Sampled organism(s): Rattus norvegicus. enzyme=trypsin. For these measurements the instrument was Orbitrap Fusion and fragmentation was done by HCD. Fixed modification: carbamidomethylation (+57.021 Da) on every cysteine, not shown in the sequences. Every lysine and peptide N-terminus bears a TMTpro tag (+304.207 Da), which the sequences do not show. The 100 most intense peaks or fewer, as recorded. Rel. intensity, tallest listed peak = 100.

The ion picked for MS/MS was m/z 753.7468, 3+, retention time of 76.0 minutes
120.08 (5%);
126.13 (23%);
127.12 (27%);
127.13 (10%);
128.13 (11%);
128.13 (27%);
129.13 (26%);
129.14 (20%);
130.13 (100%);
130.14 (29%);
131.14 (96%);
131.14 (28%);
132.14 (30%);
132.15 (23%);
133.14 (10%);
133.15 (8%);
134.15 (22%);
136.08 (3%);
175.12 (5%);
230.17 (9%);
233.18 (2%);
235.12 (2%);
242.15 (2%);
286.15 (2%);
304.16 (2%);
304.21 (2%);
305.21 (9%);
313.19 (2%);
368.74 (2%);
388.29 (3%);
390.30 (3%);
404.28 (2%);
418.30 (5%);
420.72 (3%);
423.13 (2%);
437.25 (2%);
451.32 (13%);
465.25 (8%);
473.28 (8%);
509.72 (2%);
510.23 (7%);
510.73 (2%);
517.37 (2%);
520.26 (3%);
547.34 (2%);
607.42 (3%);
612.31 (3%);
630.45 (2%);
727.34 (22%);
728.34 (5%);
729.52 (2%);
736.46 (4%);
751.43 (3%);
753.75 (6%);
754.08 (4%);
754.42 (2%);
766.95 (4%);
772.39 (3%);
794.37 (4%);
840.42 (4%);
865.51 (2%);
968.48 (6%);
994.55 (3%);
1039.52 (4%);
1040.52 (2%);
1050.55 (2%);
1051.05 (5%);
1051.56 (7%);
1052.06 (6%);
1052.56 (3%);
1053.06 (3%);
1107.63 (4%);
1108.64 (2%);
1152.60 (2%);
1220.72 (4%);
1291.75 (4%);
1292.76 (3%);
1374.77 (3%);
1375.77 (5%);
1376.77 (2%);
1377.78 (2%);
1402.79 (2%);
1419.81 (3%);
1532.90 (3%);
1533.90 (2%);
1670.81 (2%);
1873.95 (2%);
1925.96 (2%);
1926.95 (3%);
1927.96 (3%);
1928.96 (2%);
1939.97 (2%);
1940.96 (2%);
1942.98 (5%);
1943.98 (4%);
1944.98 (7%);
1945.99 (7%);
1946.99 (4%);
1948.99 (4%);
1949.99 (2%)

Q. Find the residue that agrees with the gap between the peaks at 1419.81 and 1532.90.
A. Here the gap is 113.09, a match for leucine or isoleucine (L/I) with its residue mass of 113.08.

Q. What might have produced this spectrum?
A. CFDLQALLEEERK
Confidence: very high

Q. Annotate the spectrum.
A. y1 (451.32) | y2 (607.42) | y2²⁺ (304.21) | y3 (736.46) | y3²⁺ (368.74) | y4 (865.51) | y5 (994.55) | y6 (1107.63) | y7 (1220.72) | y8 (1291.75) | y9 (1419.81) | y10 (1532.90) | y10²⁺ (766.95) | b1 (465.25) | b2 (612.31) | b3 (727.34) | b4 (840.42) | b5 (968.48) | b6 (1039.52) | b7 (1152.60) | y9-NH3 (1402.79) | a1 (437.25) | parent³⁺ (753.75) | int. LQA (313.19) | Imm-F (120.08) | cleaved tag (305.21) | tag reporter (126.13) | tag reporter (127.12) | tag reporter (127.13) | tag reporter (128.13) | tag reporter (128.13) | tag reporter (129.13) | tag reporter (129.14) | tag reporter (130.13) | tag reporter (130.14) | tag reporter (131.14) | tag reporter (131.14) | tag reporter (132.14) | tag reporter (132.15) | tag reporter (133.14) | tag reporter (133.15) | tag reporter (134.15) | b3 M+1 (728.34) | parent³⁺ M+1 (754.08) | parent³⁺ M+2 (754.42) | b6 M+1 (1040.52) | y6 M+1 (1108.64) | y8 M+1 (1292.76) | y10 M+1 (1533.90)

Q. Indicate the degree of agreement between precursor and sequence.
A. Theory gives m/z 753.7481; the error is then -1.8 ppm.